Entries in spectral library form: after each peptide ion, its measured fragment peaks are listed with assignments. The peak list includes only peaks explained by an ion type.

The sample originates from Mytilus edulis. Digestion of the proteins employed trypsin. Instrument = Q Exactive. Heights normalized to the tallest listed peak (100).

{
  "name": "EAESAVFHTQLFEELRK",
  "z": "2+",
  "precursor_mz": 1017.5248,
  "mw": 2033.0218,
  "ions": {"201.087": [13, "b2"],"285.133": [12, "internal FH"],"416.297": [16, "y3"],"470.186": [35, "b5-H2O"],"488.199": [31, "b5"],"587.270": [12, "b6"],"650.844": [11, "y10++"],"724.382": [16, "y11++"],"821.447": [27, "y6"],"852.962": [14, "y14++"],"871.389": [13, "b8"],"934.523": [33, "y7"],"1008.505": [51, "parent-H2O++"],"1062.589": [44, "y8"],"1163.643": [81, "y9"],"1300.701": [98, "y10"],"1343.643": [80, "b12-NH3"],"1447.768": [100, "y11"],"1546.832": [31, "y12"]}
}
Confidence: 90%

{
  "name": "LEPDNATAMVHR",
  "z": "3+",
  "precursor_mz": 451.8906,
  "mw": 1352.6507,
  "ions": {"102.055": [22, "immonium E"],"104.053": [16, "immonium M"],"110.071": [23, "immonium H"],"158.091": [8, "y1-NH3"],"175.118": [53, "y1"],"185.091": [29, "internal PD-CO"],"213.086": [45, "internal PD"],"215.138": [100, "a2"],"230.076": [11, "internal DN"],"243.132": [34, "b2"],"295.149": [13, "y2-NH3"],"312.177": [36, "y2"],"327.129": [43, "internal PDN"],"398.164": [18, "internal PDNA"],"411.245": [40, "y3"],"542.284": [46, "y4"],"556.265": [9, "y10++"],"613.322": [71, "y5"],"714.368": [68, "y6"],"785.405": [30, "y7"],"882.428": [8, "y8-NH3"],"899.448": [37, "y8"],"997.453": [10, "y9-NH3"],"1014.474": [41, "y9"]}
}
Confidence: 99%